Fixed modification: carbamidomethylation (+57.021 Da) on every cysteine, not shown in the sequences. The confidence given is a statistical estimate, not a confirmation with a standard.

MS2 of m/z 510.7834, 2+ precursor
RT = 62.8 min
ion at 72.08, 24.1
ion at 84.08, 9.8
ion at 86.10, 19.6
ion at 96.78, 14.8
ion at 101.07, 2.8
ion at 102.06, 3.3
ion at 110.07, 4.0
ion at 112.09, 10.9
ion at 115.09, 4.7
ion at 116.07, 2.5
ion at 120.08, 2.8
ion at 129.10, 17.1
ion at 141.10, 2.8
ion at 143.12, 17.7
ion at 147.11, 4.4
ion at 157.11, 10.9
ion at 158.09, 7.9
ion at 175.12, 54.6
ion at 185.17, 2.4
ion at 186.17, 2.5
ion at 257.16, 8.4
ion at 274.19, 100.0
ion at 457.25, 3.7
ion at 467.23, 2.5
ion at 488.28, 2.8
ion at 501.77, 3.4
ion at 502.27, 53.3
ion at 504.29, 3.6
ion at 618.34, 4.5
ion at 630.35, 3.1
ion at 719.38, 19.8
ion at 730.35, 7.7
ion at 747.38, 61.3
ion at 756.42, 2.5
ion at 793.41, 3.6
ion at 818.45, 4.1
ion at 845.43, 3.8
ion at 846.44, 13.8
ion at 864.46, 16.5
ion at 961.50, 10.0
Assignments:
- 175.12: y_1
- 274.19: y_2
- 630.35: y_5
- 793.41: y_6
- 864.46: y_7
- 504.29: b_4
- 618.34: b_5
- 747.38: b_6
- 846.44: b_7
- 157.11: y_1-H2O
- 158.09: y_1-NH3
- 257.16: y_2-NH3
- 730.35: b_6-NH3
- 719.38: a_6
- 818.45: a_7
- 501.77: precursor-H2O^2
- 502.27: precursor-NH3^2
- 72.08: immonium V
- 86.10: immonium L/I
- 102.06: immonium E
- 112.09: immonium R-NH3
ID: RAYLNEVR [0.99]
Molecular formula: C44H73N15O13 | Calculated monoisotopic mass: 1019.5512 Da | Matched intensity: 79% | Neutral mass: 1019.552 Da

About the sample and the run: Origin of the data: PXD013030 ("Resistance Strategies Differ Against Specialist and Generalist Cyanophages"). Sample details: organism: Synechococcus; treatment: cyanophage infection. Protease: trypsin. Instrument: Q Exactive; fragmentation: HCD.